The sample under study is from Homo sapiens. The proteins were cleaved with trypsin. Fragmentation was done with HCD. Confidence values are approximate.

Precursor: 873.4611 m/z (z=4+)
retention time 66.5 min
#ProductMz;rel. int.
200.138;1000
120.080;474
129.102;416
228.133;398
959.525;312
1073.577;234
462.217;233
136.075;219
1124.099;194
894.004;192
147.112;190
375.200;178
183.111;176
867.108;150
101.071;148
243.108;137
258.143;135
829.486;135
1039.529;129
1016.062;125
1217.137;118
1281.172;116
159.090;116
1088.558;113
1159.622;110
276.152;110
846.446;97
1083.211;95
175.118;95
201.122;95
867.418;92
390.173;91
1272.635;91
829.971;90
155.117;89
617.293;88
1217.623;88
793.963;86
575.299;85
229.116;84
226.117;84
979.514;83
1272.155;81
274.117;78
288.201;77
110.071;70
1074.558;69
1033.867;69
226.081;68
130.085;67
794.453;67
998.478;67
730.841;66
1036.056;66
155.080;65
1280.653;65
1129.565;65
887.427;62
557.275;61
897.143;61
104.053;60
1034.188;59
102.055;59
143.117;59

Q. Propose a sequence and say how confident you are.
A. NLFNQWKQNATDIMEAMLKRLVSALIGEEK
Probability: 0.99

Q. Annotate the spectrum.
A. 101.071 = immonium Q; 102.055 = immonium E; 104.053 = immonium M; 120.080 = immonium F; 129.102 = y1-H2O; 130.085 = y1-NH3; 147.112 = y1; 159.090 = immonium W; 200.138 = a2; 201.122 = int DI-CO; 228.133 = b2; 229.116 = int DI; 243.108 = int NQ; 258.143 = y2-H2O; 276.152 = y2; 375.200 = b3; 390.173 = int FNQ; 462.217 = y4; 557.275 = int NQWK; 575.299 = y5; 617.293 = b5; 730.841 = b12++; 793.963 = y14++; 829.486 = y15++; 846.446 = y8; 894.004 = y16++; 959.525 = y17++; 1016.062 = y18++; 1039.529 = y27+++; 1073.577 = y19++; 1088.558 = y28+++; 1124.099 = y20++; 1159.622 = y21++; 1272.155 = y23-NH3++; 1280.653 = y23++